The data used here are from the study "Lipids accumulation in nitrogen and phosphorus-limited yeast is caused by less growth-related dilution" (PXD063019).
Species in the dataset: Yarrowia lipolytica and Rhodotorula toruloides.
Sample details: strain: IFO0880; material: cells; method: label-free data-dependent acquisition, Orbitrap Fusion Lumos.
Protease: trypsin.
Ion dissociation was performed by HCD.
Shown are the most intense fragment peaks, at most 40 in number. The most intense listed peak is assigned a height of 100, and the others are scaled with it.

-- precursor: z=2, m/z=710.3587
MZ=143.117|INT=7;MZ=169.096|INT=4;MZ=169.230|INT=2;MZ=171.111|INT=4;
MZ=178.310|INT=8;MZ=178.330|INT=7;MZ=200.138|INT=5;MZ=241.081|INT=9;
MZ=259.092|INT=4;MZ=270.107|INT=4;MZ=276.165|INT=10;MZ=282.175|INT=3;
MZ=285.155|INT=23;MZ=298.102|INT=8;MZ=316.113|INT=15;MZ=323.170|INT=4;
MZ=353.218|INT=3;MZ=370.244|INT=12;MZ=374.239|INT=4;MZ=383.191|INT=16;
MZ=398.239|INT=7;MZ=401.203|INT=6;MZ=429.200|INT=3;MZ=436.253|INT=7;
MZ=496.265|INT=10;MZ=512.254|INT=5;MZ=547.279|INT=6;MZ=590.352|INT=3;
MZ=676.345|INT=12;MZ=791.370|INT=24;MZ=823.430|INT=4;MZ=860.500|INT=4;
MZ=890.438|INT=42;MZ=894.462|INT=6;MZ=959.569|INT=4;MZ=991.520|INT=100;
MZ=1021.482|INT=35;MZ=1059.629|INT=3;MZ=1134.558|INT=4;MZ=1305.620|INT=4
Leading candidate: EEGIPAIYGVDTR, probability 0.99
Elemental formula: C62H98N16O22
Intensity explained: 41%
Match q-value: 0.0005
Observed mass: 1418.703 Da
Stretches of unproven order: I7-Y8, G9-D11, T12-R13
Fragment matches: {"241.081": "b(2)-H2O", "259.092": "b(2)", "276.165": "y(2)", "298.102": "b(3)-H2O", "316.113": "b(3)", "401.203": "a(4)", "429.200": "b(4)", "496.265": "y(9)++", "547.279": "y(5)", "823.430": "y(7)", "894.462": "y(8)", "991.520": "y(9)"}